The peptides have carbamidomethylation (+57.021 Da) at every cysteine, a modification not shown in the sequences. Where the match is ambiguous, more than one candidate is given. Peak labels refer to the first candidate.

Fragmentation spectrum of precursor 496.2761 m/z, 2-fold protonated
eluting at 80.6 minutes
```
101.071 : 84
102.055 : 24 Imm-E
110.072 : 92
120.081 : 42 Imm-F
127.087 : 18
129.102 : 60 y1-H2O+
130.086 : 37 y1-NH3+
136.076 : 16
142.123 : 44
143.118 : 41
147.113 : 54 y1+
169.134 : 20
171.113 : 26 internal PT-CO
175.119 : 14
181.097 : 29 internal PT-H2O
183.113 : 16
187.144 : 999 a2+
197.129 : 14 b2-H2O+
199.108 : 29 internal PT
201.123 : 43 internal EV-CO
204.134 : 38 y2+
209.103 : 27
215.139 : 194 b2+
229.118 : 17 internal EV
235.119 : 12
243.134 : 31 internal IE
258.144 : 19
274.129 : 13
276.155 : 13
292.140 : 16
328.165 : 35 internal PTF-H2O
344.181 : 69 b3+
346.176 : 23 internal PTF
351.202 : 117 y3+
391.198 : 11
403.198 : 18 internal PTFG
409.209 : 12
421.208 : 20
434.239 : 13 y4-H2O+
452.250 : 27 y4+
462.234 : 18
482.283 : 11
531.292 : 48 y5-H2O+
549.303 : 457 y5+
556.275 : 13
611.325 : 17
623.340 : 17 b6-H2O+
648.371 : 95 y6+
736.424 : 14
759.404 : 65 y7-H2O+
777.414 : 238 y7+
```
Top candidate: TIEVPTFGK - high
Mass error: -1.0 ppm | Explained intensity: 84% | Backbone bonds with an ion: 7 of 8 | Protein: Apolipoprotein B-100 (APOB, P04114) | Position in protein: 2749-2757 | Protein's organism: Homo sapiens

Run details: Species sampled: Homo sapiens. Fragmented by HCD.